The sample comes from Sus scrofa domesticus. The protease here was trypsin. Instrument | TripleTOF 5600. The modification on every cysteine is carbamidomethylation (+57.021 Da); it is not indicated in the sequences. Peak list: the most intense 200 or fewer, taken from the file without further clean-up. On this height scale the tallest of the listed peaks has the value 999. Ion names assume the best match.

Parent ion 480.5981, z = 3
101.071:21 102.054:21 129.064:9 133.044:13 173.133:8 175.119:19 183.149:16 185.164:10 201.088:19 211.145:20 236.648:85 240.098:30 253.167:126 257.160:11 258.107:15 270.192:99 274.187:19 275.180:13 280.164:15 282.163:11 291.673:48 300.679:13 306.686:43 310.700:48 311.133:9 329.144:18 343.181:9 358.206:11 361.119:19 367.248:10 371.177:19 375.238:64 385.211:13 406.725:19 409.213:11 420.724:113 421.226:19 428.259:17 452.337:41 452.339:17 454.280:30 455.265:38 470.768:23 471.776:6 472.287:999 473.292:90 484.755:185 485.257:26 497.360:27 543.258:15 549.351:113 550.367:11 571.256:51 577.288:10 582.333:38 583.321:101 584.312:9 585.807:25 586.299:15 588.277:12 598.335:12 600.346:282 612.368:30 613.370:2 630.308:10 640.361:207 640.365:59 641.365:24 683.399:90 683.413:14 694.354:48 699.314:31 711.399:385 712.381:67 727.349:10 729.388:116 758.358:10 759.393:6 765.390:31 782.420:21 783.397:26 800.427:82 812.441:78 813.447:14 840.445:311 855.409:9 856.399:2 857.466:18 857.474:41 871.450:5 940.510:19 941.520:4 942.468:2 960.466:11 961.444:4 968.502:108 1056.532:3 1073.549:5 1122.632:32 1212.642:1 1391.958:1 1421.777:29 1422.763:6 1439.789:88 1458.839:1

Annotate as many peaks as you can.
imm Q (101.071), imm E (102.054), imm C(cam) (133.044), y1 (175.119), PL-CO internal (183.149), AE internal (201.088), PL internal (211.145), y4++ (236.648), EQ-H2O internal (240.098), b2-NH3 (253.167), y2-NH3 (257.160), EQ internal (258.107), b2 (270.192), y2 (274.187), y5-H2O++ (291.673), y5++ (300.679), AEQ internal (329.144), y3-NH3 (358.206), CAE internal (361.119), b3 (367.248), PLC internal (371.177), y3 (375.238), b7++ (420.724), b7++ 13C (421.226), y4-H2O (454.280), y4-NH3 (455.265), y4 (472.287), y4 13C (473.292), b8++ (484.755), b8++ 13C (485.257), PLCAE internal (571.256), y10-NH3++ (577.288), y5-H2O (582.333), y5-NH3 (583.321), y10++ (585.807), y5 (600.346), a5 (612.368), a5 13C (613.370), b5 (640.361), b5 13C (641.365), a6 (683.399), PLCAEQ internal (699.314), b6 (711.399), y6 (729.388), y7-H2O (782.420), y7-NH3 (783.397), y7 (800.427), b7 (840.445), a8 (940.510), a8 13C (941.520), y8 (960.466), b8 (968.502), y9-NH3 (1056.532), y9 (1073.549), p (1439.789)

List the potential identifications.
LRPLCAEQPTVR 99%